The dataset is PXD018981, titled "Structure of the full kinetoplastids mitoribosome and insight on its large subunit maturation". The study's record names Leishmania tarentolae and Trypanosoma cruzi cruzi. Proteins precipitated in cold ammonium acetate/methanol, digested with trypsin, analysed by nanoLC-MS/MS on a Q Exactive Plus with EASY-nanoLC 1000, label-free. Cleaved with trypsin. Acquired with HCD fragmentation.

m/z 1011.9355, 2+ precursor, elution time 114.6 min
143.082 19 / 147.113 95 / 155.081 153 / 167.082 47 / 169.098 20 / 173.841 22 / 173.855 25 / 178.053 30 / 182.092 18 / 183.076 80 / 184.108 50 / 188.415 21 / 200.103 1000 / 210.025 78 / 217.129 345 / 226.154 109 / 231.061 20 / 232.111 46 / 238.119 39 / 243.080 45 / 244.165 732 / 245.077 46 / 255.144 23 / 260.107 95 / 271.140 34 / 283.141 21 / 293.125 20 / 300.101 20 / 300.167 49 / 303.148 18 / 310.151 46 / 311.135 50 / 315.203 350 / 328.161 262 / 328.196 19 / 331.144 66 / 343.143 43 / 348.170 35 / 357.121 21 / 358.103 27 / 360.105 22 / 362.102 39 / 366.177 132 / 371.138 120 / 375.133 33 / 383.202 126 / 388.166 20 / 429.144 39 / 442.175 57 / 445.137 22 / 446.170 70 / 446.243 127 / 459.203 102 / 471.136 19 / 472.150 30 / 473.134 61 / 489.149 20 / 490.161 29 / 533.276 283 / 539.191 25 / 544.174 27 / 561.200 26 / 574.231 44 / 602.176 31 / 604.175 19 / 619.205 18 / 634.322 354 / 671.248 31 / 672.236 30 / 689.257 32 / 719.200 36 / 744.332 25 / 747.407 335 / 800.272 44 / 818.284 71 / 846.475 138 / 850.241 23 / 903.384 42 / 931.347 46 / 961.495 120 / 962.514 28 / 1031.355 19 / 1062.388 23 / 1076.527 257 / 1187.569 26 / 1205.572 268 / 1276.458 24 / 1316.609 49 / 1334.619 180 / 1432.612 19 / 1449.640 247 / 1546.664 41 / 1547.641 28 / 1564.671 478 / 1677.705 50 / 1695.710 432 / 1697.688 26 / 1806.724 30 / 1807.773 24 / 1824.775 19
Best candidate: GAAQMDDEEDDVLTSMAPK (confidence 99%)
PTMs: none; Mass error: +0.3 ppm; Cleavages seen: 16 of 18; Protein: Uncharacterized protein (LtaPh_0200400, A0A640K8F8); Residues: 92-110; Measured neutral mass: 2021.856 Da; Order taken from the database: G1-A3
Interpreted peaks:
mz,ion
147.113,y1
244.165,y2
315.203,y3
446.243,y4
533.276,y5
634.322,y6
747.407,y7
846.475,y8
961.495,y9
1076.527,y10
1205.572,y11
1334.619,y12
1449.640,y13
1564.671,y14
1695.710,y15
200.103,b3
328.161,b4
459.203,b5
574.231,b6
689.257,b7
1276.458,b12
226.154,y2-H2O
1187.569,y11-H2O
1316.609,y12-H2O
1432.612,y13-NH3
1546.664,y14-H2O
1547.641,y14-NH3
1677.705,y15-H2O
903.384,y16-H2O^2+
182.092,b3-H2O
310.151,b4-H2O
311.135,b4-NH3
442.175,b5-NH3
671.248,b7-H2O
672.236,b7-NH3
300.167,a4
143.082,int(AA)
169.098,int(AP)
231.061,int(DD)
232.111,int(QM-CO)
245.077,int(DE)
260.107,int(QM)
271.140,int(AAQ)
331.144,int(AQM)
360.105,int(DDE)
362.102,int(MDD)
375.133,int(QMD)
446.170,int(AQMD)
489.149,int(DDEE)
490.161,int(QMDD)